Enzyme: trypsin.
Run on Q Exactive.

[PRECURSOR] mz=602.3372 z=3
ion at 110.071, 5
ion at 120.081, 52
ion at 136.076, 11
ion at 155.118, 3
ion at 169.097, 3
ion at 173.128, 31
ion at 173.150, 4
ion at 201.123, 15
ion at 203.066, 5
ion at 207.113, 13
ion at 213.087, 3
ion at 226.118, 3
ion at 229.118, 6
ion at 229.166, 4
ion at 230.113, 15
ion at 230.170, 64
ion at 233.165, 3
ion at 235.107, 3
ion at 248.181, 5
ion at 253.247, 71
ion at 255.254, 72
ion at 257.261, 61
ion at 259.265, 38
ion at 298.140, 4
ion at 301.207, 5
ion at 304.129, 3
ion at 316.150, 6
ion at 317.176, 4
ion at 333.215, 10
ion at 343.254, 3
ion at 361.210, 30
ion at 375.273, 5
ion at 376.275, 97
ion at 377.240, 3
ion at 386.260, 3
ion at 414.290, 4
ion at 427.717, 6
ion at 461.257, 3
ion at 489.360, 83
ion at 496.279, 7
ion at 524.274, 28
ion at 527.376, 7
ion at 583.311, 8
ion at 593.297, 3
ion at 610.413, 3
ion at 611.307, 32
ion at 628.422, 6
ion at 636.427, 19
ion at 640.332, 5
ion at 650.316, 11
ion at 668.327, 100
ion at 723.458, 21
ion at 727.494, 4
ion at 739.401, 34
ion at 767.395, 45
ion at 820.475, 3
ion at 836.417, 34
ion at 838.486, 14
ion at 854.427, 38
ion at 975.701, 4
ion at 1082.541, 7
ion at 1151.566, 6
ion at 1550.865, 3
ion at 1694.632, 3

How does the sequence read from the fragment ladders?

A neutral mass of 1803.990 Da follows from the precursor at m/z 602.3372 with charge 3+.

y series, read from the C-terminus, beginning at water plus a proton (19.018):
y1 376.275: +357.257 = K(+229.16)
y2 489.360: +113.085 = L/I
y3 636.427: +147.067 = F
y4 723.458: +87.031 = S
y5 838.486: +115.028 = D
Final y -> MH+: 966.51 = an open gap

b series from the N-terminal end, starting value H+ (1.007):
b1 361.210: +360.203 = M with the terminal +229.16
b2 524.274: +163.064 = Y
b3 611.307: +87.033 = S
b4 668.327: +57.020 = G
b5 767.395: +99.068 = V
b6 854.427: +87.032 = S
b8 1082.541: +228.114 = possibly D + L/I, or E + V (order not shown)

Between the cleavages of b 854.427 and y 838.486, by the precursor mass: 113.09 = L/I

The spectrum is assigned to [TMT6plex]-MYSGVSLDSFLK[TMT6plex], calculated mass 1803.985 Da. The ladders do not distinguish L from I.

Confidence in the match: near certain
Assignments: imm. F 120.081; imm. Y 136.076; internal SL-CO 173.128; internal SL 201.123; internal DS 203.066; internal SF-CO 207.113; internal LD 229.118; tag ion 230.170; internal SF 235.107; internal SLD-H2O 298.140; internal SLD 316.150; a_1 333.215; b_1 361.210; y_1 376.275; y_2 489.360; a_2 496.279; b_2 524.274; a_3 583.311; b_3-H2O 593.297; b_3 611.307; y_3 636.427; a_4 640.332; b_4-H2O 650.316; b_4 668.327; y_4 723.458; a_5 739.401; b_5 767.395; y_5-H2O 820.475; b_6-H2O 836.417; y_5 838.486; b_6 854.427; b_8 1082.541; b_9-H2O 1151.566